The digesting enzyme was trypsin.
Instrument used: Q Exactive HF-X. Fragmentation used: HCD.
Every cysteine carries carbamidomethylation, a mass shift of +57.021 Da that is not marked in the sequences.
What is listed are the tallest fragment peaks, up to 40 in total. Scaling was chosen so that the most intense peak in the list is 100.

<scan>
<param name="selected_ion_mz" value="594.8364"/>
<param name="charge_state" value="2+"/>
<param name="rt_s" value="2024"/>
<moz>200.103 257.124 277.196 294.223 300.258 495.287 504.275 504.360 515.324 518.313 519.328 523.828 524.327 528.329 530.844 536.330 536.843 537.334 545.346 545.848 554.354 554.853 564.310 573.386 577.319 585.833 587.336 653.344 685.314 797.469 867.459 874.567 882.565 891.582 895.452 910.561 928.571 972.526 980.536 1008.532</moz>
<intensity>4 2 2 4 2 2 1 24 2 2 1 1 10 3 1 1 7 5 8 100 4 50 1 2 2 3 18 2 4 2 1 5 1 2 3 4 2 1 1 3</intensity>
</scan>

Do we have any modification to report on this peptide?
Yes, the following: a heavy SILAC label on R5, phosphorylation on S6 and a heavy SILAC label on R10.

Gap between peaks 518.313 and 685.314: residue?
Delta = 167.001; match: serine (S) with phosphorylation (residue mass 166.998).

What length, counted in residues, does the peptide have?
Its length is 10 residues.

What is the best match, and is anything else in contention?
AQGVR[Label:13C(6)]S[Phospho]PLLR[Label:13C(6)]
Probability: 0.99

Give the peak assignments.
y2 = 294.223; y4 = 504.360; y8^2 = 495.287; b2 = 200.103; b3 = 257.124; b5 = 518.313; b6 = 685.314; b8 = 895.452; b9 = 1008.532; y2-NH3 = 277.196; y5-H3PO4 = 573.386; y5-H2O = 653.344; b6-H3PO4 = 587.336; b8-H3PO4 = 797.469; b9-H3PO4 = 910.561; a8 = 867.459; a9 = 980.536; prec-H3PO4^2 = 545.848; prec-H2O^2 = 585.833